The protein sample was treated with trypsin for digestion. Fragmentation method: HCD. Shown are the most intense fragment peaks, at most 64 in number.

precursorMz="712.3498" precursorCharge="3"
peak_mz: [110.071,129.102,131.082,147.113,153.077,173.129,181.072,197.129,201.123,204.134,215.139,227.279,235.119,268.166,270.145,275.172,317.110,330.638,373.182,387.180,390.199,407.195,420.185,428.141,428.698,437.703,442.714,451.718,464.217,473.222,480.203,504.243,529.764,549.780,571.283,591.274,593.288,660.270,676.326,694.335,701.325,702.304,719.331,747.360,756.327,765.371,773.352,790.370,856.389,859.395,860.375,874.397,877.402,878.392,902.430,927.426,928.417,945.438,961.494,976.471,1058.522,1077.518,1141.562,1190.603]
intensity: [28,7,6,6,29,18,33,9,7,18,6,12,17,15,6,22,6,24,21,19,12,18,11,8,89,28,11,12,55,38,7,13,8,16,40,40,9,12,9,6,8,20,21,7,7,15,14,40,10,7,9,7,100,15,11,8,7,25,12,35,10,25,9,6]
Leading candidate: (+43.01)-HPHMNITALTVSAQSNDAGK (0.50)
Measured neutral mass: 2134.028 Da
Annotation:
y9: 877.402
b7-H2O(2+): 428.698
b8-H2O(2+): 464.217
y8: 790.370
y6: 591.274
b10-H2O(2+): 571.283
b8(2+): 473.222
y10: 976.471
b1: 181.072
a1: 153.077
imm. H: 110.071
b7(2+): 437.703
y11: 1077.518
b8: 945.438
b5(2+): 330.638
y3: 275.172
y7: 719.331
y7-NH3: 702.304
b6(2+): 387.180
internal TV-CO: 173.129
y2: 204.134
internal PH: 235.119
b6: 773.352
y5: 504.243
b5: 660.270
y4: 390.199
b9: 1058.522
b7-H2O: 856.389
internal PHMNI: 593.288
internal IT-H2O: 197.129
y9-NH3: 860.375
b10-H2O: 1141.562
y7-H2O: 701.325
b9(2+): 529.764
b8-H2O: 927.426
b8-NH3: 928.417
y9-H2O: 859.395
internal PHMN: 480.203
b7: 874.397
internal TV: 201.123
b6-NH3: 756.327
y1-H2O: 129.102
y1: 147.113
internal PHMNIT: 694.335
internal SND: 317.110
y12: 1190.603
internal IT: 215.139